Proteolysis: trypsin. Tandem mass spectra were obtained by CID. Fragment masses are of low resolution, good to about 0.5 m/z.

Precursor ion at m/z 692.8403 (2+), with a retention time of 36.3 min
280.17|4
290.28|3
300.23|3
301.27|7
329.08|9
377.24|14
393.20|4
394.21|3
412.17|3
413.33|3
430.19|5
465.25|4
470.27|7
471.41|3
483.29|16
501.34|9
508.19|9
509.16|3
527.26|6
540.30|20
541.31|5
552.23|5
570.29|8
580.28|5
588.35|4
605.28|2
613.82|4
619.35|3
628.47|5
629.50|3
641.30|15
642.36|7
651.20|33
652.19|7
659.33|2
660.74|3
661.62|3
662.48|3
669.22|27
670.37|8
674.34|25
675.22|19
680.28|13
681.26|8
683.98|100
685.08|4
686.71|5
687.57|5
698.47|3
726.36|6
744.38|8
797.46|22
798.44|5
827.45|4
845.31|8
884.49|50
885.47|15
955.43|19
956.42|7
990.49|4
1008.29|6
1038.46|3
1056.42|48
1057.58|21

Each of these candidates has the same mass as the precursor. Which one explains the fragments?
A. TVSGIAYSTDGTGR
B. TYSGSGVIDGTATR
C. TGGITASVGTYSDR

The answer is TGGITASVGTYSDR, option C. The matched b and y ions number 1 for A, 3 for B and 18 for C.

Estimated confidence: 99%
What each peak is:
290.28  y2
377.24  y3
540.30  y4
641.30  y5
698.47  y6
797.46  y7
884.49  y8
955.43  y9
1056.42  y10
329.08  b4
430.19  b5
501.34  b6
588.35  b7
744.38  b9
845.31  b10
680.28  y6-H2O
1038.46  y10-H2O
412.17  b5-H2O
483.29  b6-H2O
570.29  b7-H2O
669.22  b8-H2O
726.36  b9-H2O
827.45  b10-H2O
990.49  b11-H2O
301.27  a4
683.98  prec-H2O²⁺
541.31  y4 isotope
670.37  b8-H2O isotope
798.44  y7 isotope
885.47  y8 isotope
956.42  y9 isotope
1057.58  y10 isotope